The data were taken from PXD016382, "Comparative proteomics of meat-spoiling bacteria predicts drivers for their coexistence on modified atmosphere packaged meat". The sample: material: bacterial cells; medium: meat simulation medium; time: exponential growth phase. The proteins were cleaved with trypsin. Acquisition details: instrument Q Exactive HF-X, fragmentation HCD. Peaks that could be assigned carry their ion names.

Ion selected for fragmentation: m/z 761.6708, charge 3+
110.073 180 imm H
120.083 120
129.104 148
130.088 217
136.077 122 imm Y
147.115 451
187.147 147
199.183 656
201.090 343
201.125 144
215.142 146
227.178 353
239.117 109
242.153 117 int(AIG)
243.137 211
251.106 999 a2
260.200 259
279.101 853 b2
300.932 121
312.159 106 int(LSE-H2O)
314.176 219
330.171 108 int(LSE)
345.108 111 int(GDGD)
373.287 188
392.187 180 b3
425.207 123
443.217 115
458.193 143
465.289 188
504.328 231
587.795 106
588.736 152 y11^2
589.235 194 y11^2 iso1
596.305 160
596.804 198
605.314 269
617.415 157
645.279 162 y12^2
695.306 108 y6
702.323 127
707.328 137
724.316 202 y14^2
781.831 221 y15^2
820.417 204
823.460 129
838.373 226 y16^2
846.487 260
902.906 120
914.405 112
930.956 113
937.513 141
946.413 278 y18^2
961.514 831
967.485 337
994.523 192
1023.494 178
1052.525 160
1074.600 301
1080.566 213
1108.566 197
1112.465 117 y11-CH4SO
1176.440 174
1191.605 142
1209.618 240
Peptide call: DYLSELDSAIGDGDHGMNM(+15.99)AR
P(correct): 0.45
Could also be: DYLSELDSAIGDGDHGM(+15.99)NMAR [0.45]
Same sequence; the site is what is uncertain.
From protein: phosphoenolpyruvate--glycerone phosphotransferase (dhaL, A0AAW9K7H3)
Protein positions: 22-42
Probably mixed in: IITHPNFNGNTLDNDIMLIK, charge 3, m/z 761.74; its peaks: 147.115 [y1]; 227.178 [b2]; 260.200 [y2]; 373.287 [y3]; 465.289 [b4]; 504.328 [y4]; 617.415 [y5]; 823.460 [b7]; 846.487 [y7]; 961.514 [y8]; 994.523 [b9]; 1074.600 [y9]; 1108.566 [b10]; 1209.618 [b11]